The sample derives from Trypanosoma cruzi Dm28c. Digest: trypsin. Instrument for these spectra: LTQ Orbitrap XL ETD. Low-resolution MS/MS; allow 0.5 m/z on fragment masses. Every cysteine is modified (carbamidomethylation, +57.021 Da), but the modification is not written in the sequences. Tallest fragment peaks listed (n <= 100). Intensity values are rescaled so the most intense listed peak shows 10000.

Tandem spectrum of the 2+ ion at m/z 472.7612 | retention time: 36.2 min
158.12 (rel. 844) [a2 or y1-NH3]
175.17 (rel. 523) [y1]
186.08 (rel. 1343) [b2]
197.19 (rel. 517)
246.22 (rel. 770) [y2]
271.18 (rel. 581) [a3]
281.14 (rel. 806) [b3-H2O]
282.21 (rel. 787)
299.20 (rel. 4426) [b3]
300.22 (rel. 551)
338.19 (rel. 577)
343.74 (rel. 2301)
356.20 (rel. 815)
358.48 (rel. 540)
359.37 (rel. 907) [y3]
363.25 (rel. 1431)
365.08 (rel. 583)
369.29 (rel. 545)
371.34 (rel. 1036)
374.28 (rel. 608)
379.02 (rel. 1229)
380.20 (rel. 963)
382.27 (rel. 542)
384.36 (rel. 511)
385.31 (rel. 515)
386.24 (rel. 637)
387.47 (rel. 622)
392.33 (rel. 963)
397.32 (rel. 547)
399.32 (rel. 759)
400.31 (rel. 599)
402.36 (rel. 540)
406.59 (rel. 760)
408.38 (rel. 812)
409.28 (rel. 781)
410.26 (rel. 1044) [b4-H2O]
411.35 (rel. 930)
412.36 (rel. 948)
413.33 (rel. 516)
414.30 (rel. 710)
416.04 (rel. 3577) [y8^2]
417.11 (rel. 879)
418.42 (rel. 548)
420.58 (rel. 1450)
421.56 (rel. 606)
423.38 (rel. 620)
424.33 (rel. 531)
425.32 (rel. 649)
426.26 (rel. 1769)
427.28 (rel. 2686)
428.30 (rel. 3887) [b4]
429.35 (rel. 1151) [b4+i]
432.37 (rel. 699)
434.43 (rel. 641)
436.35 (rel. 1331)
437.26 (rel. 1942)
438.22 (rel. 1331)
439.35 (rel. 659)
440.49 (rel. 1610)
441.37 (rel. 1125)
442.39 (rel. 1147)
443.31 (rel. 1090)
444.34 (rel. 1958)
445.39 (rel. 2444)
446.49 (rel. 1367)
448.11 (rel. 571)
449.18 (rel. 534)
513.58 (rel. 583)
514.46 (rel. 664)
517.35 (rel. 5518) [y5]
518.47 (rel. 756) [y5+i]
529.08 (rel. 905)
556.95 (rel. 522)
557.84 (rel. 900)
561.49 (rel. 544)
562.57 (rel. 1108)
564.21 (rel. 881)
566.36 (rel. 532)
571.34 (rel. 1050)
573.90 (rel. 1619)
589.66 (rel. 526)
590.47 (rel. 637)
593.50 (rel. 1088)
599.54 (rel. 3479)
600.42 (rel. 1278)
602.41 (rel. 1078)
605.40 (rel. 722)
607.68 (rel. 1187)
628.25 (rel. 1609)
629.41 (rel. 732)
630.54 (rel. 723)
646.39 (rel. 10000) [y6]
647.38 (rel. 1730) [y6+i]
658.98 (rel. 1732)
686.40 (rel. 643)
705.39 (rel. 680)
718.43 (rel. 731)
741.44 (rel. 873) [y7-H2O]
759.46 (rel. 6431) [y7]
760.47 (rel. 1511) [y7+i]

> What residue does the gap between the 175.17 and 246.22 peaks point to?
The peaks are 71.05 apart, matching alanine (A) with residue mass 71.04.

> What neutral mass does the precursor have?
Subtract 1.00728 from the m/z and multiply the result by 2: 943.508 Da.

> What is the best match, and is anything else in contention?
{"NALETGLAR": "99%"}

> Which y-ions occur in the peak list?
y1, y2, y3, y5, y6, y7 and y8.